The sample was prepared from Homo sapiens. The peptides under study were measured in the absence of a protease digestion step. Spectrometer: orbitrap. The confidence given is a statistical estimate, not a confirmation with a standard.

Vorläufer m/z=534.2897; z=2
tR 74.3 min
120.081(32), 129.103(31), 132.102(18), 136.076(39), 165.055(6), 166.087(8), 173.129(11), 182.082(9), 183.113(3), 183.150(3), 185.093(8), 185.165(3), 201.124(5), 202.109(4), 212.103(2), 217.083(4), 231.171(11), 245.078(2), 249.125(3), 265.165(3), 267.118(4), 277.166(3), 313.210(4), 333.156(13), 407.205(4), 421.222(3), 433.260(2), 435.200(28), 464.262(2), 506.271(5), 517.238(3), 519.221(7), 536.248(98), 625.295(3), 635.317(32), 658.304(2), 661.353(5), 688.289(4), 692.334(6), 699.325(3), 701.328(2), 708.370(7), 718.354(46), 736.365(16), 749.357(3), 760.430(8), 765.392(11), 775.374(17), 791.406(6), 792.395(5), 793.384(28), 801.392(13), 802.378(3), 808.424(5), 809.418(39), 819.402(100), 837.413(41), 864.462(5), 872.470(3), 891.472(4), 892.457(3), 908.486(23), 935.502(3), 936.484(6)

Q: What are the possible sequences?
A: RYTDVTTVL (prob. 99%)

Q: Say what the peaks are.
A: {"y1": 132.102, "imm. Y": 136.076, "internal VT-CO": 173.129, "internal VT-H2O": 183.113, "internal VT": 201.124, "internal TD": 217.083, "y2": 231.171, "b3": 421.222, "b4-NH3": 519.221, "b4": 536.248, "b5": 635.317, "a6": 708.370, "b6-H2O": 718.354, "b6": 736.365, "a7": 809.418, "b7-H2O": 819.402, "b7": 837.413, "a8": 908.486, "b8": 936.484}

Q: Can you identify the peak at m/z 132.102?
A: That peak, m/z 132.102, is y1: the last residue (L), charge 1+.

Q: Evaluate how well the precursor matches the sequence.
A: The mass error is -1.0 ppm, as the calculated m/z is 534.2902.

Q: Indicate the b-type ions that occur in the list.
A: b3, b4, b5, b6, b7 and b8.